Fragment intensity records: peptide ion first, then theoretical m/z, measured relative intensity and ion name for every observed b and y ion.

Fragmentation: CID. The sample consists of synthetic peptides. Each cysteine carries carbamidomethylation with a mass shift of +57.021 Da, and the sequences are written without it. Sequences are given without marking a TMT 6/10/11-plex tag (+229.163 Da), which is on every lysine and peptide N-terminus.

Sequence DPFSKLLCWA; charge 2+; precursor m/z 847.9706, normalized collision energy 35
276.134 | 1 [y2]
345.197 | 53 [b1]
436.165 | 3 [y3]
517.308 | 15 [b5(2+)]
573.850 | 41 [b6(2+)]
589.318 | 4 [b3]
630.392 | 51 [b7(2+)]
662.333 | 1 [y5]
676.350 | 13 [b4]
710.407 | 100 [b8(2+)]
803.447 | 81 [b9(2+)]
1019.591 | 6 [y6]
1033.608 | 5 [b5]
1106.623 | 7 [y7]
1146.692 | 6 [b6]
1253.691 | 3 [y8]
1259.776 | 12 [b7]
1350.744 | 69 [y9]
1419.807 | 1 [b8]

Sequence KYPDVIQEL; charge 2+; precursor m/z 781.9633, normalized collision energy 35
389.203 | 2 [y3]
481.789 | 42 [b4(2+)]
531.323 | 24 [b5(2+)]
587.428 | 26 [b1]
601.356 | 2 [y5]
651.895 | 69 [b7(2+)]
716.383 | 100 [y6]
750.491 | 18 [b2]
813.435 | 3 [y7]
962.571 | 10 [b4]
976.499 | 4 [y8]
1061.640 | 9 [b5]
1174.724 | 18 [b6]
1302.782 | 2 [b7]

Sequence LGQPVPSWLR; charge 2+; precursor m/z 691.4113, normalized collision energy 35
288.203 | 1 [y2]
343.254 | 18 [b1]
400.276 | 19 [b2]
474.282 | 2 [y3]
528.334 | 61 [b3]
561.314 | 2 [y4]
625.387 | 8 [b4]
658.367 | 31 [y5]
724.456 | 57 [b5]
757.436 | 4 [y6]
854.488 | 100 [y7]
908.540 | 9 [b7]
982.547 | 8 [y8]
1039.568 | 54 [y9]
1094.620 | 10 [b8]
1207.704 | 15 [b9]

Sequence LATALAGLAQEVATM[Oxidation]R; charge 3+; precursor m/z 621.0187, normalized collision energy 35
175.119 | 4 [y1]
322.154 | 20 [y2]
343.254 | 2 [b1]
414.291 | 74 [b2]
423.202 | 100 [y3]
425.708 | 17 [y7(2+)]
461.227 | 9 [y8(2+)]
494.239 | 91 [y4]
515.339 | 7 [b3]
517.769 | 4 [y9(2+)]
546.279 | 13 [y10(2+)]
581.798 | 13 [y11(2+)]
586.376 | 22 [b4]
593.308 | 63 [y5]
699.460 | 17 [b5]
722.350 | 41 [y6]
724.382 | 9 [y14(2+)]
770.497 | 52 [b6]
827.519 | 61 [b7]
850.409 | 39 [y7]
921.446 | 20 [y8]
940.603 | 33 [b8]
1011.640 | 22 [b9]

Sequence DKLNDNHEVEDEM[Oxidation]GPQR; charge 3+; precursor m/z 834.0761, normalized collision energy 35
345.197 | 15 [b1]
457.252 | 10 [y4]
465.295 | 5 [b4(2+)]
522.808 | 100 [b5(2+)]
579.830 | 20 [b6(2+)]
604.287 | 10 [y5]
648.359 | 35 [b7(2+)]
671.788 | 5 [y11(2+)]
712.880 | 70 [b8(2+)]
728.810 | 10 [y12(2+)]
733.330 | 40 [y6]
762.415 | 35 [b9(2+)]
848.357 | 10 [y7]
884.449 | 40 [b11(2+)]
948.971 | 25 [b12(2+)]
977.399 | 15 [y8]
1022.488 | 5 [b13(2+)]
1044.609 | 30 [b5]
1076.468 | 25 [y9]
1078.516 | 25 [y16(2+)]
1158.652 | 10 [b6]
1163.555 | 15 [b16(2+)]
1205.510 | 10 [y10]
1456.612 | 15 [y12]